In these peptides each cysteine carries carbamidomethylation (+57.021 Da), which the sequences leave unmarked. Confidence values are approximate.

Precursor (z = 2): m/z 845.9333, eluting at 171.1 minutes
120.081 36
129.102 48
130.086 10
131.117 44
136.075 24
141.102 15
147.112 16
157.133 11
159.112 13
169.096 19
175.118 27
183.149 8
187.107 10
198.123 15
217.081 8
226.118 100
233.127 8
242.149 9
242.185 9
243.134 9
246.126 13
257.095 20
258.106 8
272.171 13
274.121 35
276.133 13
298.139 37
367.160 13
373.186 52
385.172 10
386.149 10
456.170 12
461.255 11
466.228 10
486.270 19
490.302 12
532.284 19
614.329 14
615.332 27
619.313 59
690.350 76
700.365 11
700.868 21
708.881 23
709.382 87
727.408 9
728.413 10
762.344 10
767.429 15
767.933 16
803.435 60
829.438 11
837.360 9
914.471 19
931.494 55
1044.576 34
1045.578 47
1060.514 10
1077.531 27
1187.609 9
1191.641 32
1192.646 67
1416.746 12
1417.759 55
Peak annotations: 175.118 y1+; 532.284 y5+; 619.313 y6+; 690.350 y7+; 803.435 y8+; 931.494 y9+; 1044.576 y10+; 1191.641 y11+; 274.121 b2+; 914.471 y9-NH3+; 700.365 y13-H2O++; 700.868 y13-NH3++; 246.126 a2+; 242.149 int. LQ; 120.081 imm F
Shortlist:
1. LCPQ[+0.9840]FLQLASANTAR (55%)
2. LCPQFLQLASANTAR via the M+1 peak (45%)
The 1 Da shift has two readings: isotope or deamidation.
Protein: STAM-binding protein (STAMBP, O95630) | Residues: 263-277 | Neutral mass: 1689.852 Da

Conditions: Source species: Homo sapiens. Experimental condition: material: glioblastoma cell line cells. Fragmentation = HCD.